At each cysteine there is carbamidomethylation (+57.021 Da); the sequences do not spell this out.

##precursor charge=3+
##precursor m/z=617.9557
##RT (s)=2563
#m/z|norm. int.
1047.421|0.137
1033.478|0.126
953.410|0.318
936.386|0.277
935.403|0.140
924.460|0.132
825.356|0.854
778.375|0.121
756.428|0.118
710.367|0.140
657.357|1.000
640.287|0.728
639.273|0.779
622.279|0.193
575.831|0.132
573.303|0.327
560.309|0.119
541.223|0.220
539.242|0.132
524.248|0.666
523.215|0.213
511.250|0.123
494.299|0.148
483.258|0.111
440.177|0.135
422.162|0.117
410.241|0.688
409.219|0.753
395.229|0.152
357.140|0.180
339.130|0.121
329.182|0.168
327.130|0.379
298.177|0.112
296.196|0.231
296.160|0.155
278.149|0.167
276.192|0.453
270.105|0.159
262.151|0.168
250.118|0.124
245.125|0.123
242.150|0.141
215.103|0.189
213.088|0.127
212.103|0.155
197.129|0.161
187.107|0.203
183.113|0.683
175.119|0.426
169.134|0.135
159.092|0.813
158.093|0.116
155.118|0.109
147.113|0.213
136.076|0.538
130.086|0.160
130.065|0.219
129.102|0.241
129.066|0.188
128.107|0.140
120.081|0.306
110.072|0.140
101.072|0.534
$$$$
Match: VPDGSTTLQQWDDFSR
Posterior probability: 0.99
Modified residues: none
Elemental formula: C80H118N22O29
Intensity explained: 43%
Backbone bonds with an ion: 8 of 15
Protein match: Tektin-2 (TEKT2, Q9UIF3)
Position in protein: 208-223
Observed mass: 1850.845 Da
Residues the ladder does not order: V1-P2, D3-Q9
Annotation: y6 (825.356); Imm-W (159.092); y5 (639.273); y3 (409.219); b7-H2O (640.287); y4 (524.248); Imm-Q (101.072); y1 (175.119); y7 (953.410); Imm-F (120.081); y7-NH3 (936.386); int. PDGS (357.140); y2 (262.151); b2 (197.129); y7-H2O (935.403); a2 (169.134); b6-H2O (539.242); y2-NH3 (245.125); y1-NH3 (158.093)

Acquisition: Sample species: Homo sapiens. Recorded for this sample: material: ejaculated spermatozoa. Digestion protease: trypsin. How were the ions fragmented? By HCD.